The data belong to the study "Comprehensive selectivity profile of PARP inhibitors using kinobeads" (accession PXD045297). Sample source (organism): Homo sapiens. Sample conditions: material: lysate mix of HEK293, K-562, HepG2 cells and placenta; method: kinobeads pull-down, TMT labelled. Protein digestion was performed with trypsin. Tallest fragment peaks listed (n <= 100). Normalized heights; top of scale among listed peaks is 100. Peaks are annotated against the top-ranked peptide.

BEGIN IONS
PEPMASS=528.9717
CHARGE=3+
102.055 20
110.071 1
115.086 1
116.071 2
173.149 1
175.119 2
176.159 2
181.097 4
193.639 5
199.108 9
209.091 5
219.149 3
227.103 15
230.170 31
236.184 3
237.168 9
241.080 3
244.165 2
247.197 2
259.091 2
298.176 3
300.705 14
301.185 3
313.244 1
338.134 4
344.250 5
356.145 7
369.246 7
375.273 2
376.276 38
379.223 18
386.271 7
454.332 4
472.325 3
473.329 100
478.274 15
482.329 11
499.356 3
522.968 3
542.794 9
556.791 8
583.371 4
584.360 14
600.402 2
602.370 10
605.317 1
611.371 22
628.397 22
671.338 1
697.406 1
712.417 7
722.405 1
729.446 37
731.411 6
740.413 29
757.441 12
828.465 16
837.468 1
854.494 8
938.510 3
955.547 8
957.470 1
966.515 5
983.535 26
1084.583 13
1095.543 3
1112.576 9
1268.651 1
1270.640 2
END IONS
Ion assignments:
102.055,immonium E
193.639,b1++
199.108,internal EP-CO
209.091,internal EP-H2O
227.103,internal EP
230.170,intact tag
237.168,y2++
241.080,internal EE-H2O
259.091,internal EE
338.134,internal EEP-H2O
356.145,internal EEP
376.276,y1+
379.223,b4++
386.271,b1+
473.329,y2+
482.329,b2-NH3+
499.356,b2+
522.968,parent-H2O+++
556.791,b7++
584.360,y3-H2O+
600.402,a3+
602.370,y3+
605.317,b8++
611.371,b3-NH3+
628.397,b3+
729.446,a4+
731.411,y4+
740.413,b4-NH3+
757.441,b4+
828.465,y5+
837.468,b5-NH3+
854.494,b5+
955.547,a6+
966.515,b6-NH3+
983.535,b6+
1084.583,a7+
1095.543,b7-NH3+
1112.576,b7+
Potential peptides:
1) [TMT6plex]-RLEEPEEPK[TMT6plex] (0.99)
Elemental formula: C64[13C]8H119N15[15N]2O22
Precursor error: +0.5 ppm
Taxon: Homo sapiens
Stretches of unproven order: none